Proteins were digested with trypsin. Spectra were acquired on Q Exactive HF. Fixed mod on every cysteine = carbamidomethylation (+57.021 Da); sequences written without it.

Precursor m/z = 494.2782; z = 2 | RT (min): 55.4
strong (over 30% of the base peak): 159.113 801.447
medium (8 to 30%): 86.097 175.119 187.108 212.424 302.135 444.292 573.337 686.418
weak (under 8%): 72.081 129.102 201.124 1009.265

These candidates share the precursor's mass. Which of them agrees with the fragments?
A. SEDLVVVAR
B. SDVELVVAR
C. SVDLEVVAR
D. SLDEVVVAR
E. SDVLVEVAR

Final answer: C, SVDLEVVAR.

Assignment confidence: almost certain
Labelled peaks: y1 175.12, y4 444.29, y5 573.34, y6 686.42, y7 801.45, b2 187.11, b3 302.14, a2 159.11, V immonium 72.08, L/I immonium 86.10